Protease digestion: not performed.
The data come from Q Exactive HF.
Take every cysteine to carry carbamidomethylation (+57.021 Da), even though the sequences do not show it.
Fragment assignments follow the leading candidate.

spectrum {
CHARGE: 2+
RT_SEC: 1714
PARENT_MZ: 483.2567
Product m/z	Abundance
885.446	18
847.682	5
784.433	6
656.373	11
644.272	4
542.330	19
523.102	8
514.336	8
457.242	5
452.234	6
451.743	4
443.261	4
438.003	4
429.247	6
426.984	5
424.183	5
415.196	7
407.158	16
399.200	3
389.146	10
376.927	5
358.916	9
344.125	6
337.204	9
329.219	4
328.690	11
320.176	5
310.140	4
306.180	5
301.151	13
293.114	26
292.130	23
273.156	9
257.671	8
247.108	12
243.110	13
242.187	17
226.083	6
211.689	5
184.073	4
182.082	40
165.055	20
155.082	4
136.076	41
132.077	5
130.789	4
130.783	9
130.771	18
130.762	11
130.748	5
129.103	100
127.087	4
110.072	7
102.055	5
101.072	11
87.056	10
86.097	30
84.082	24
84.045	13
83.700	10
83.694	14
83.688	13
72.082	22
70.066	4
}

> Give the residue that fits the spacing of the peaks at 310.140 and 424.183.
They sit 114.043 apart, and that matches asparagine (N) (residue mass 114.043).

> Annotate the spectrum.
182.08 is y1 +Y; 310.14 is y2 +Q; 424.18 is y3 +N; 242.19 is b2 +LK; 329.22 is b3 +S; 443.26 is b5 +GG; 542.33 is b6 +V; 656.37 is b7 +N; 328.69 is b7^2+; 784.43 is b8 +Q; 292.13 is y2-H2O; 293.11 is y2-NH3; 407.16 is y3-NH3; 320.18 is b7-NH3^2+; 514.34 is a6; 273.16 is int(KSG); 301.15 is int(SGGV); 399.20 is int(GVNQ); 72.08 is imm V; 84.05 is imm Q-NH3; 84.08 is imm K-NH3; 86.10 is imm L/I; 87.06 is imm N; 101.07 is imm Q; 136.08 is imm Y

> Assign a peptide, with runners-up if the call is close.
LKSGGVNQY (0.99)